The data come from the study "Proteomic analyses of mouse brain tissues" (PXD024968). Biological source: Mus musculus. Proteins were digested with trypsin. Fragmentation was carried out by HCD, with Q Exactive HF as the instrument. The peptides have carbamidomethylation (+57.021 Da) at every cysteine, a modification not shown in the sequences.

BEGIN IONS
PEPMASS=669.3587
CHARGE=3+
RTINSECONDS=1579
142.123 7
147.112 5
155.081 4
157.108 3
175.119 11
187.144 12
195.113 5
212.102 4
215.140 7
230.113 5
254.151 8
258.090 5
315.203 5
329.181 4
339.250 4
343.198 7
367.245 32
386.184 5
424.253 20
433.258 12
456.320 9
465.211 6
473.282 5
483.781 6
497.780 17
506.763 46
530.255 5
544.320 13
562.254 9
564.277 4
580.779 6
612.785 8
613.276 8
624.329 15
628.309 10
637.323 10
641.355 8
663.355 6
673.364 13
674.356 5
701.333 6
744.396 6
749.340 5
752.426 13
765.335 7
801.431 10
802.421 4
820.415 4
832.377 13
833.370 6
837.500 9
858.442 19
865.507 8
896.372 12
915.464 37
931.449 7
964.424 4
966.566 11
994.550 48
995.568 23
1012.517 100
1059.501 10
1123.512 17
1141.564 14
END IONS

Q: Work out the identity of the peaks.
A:
- y1+, 175.119
- y4+, 473.282
- y5+, 544.320
- y6+, 673.364
- y7+, 744.396
- y9+, 858.442
- y10+, 915.464
- y11+, 1012.517
- y11++, 506.763
- y12+, 1141.564
- y16++, 820.415
- b3+, 367.245
- b5+, 624.329
- b6+, 752.426
- b7+, 865.507
- b7++, 433.258
- b8+, 994.550
- b8++, 497.780
- y1-H2O+, 157.108
- b7-H2O++, 424.253
- a3+, 339.250
- p-H2O+++, 663.355
- int. PG, 155.081
- int. PGG, 212.102
- int. PC, 258.090
- int. PCK, 386.184
- int. PCKLE, 628.309

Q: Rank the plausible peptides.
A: RPIPCKLEPGGGAEAQAVR - 0.99
Likely interfering peptide: LTGAVMHYGNM(ox)K/2 at m/z 669.32, with y1+ 147.112, b2+ 215.140, b4+ 343.198, y4+ 465.211, y6+ 765.335, y7+ 896.372